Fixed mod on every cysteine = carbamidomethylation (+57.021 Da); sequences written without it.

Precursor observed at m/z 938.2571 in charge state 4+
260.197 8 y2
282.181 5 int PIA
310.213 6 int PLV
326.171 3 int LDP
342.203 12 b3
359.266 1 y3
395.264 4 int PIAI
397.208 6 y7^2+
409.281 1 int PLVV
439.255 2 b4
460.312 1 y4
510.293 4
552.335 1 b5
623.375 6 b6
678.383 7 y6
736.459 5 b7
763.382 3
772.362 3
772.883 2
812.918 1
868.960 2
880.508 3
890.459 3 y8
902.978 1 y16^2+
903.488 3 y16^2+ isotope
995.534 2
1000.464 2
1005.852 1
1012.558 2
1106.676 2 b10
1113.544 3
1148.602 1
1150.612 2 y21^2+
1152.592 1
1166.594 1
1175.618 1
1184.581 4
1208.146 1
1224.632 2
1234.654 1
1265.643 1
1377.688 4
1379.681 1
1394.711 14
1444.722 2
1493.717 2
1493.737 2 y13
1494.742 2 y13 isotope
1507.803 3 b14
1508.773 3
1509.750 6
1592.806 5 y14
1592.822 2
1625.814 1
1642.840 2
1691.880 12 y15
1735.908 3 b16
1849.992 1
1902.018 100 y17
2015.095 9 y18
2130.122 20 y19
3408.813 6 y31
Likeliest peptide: ILDPIAIKEIDDNGLDIPLVVTNMTRPDSMTVIK (high)
Mass error: -0.1 ppm
Intensity explained: 75%
Bonds covered: 21 of 33
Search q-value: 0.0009
Protein match: Putative aspartokinase (NVIE_021110, A0A060HLL3)
Position in protein: 280-313
Taxon: Nitrososphaera viennensis
Order not fixed by the main ion series: I1-D3, K8-I10, D11-N13, T22-R26, S29-M30, I33-K34

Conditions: This one is from Nitrososphaera viennensis EN76. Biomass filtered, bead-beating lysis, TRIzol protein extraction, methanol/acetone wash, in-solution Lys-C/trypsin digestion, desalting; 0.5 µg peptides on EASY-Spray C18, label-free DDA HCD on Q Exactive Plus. The sample: strain: EN76; material: cells; treatment: copper limitation (TETA chelator); time: 13 days; extract: TRIzol protein extract. The peptides result from digestion with trypsin. The mass spectrometer used for acquisition was Q Exactive Plus. Fragment peaks have been charge-reduced to 1+ wherever their charge could be determined.